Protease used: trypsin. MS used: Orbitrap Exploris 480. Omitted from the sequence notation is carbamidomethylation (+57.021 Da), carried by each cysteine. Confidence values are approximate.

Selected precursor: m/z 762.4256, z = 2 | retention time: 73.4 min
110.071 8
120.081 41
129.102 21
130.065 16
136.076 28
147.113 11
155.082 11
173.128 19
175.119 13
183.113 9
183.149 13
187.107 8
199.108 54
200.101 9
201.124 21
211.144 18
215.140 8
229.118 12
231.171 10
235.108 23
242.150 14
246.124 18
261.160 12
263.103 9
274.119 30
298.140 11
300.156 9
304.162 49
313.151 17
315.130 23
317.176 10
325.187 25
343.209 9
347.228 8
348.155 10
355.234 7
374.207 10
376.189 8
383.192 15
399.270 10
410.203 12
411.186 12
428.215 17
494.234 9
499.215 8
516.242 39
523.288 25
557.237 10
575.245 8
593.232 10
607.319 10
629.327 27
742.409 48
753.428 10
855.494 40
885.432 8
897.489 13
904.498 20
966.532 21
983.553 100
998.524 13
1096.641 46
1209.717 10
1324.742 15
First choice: QADLIQILLPDER (confident, 99%)
Modified residues: none | Mass error: +0.7 ppm | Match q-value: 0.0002 | Peptide ends: one end was not made by the enzyme | Order not fixed by the main ion series: Q1-A2, P10-D11
Fragment assignments:
  175.119 y1 +R
  304.162 y2 +E
  516.242 y4 +PD
  629.327 y5 +L
  742.409 y6 +L
  855.494 y7 +I
  983.553 y8 +Q
  1096.641 y9 +I
  1209.717 y10 +L
  1324.742 y11 +D
  200.101 b2 +QA
  315.130 b3 +D
  428.215 b4 +L
  499.215 y4-NH3
  966.532 y8-NH3
  410.203 b4-H2O
  411.186 b4-NH3
  523.288 b5-H2O
  183.149 int LP-CO
  201.124 int DL-CO
  211.144 int LP
  229.118 int DL
  242.150 int IQ
  300.156 int ADL
  355.234 int LIQ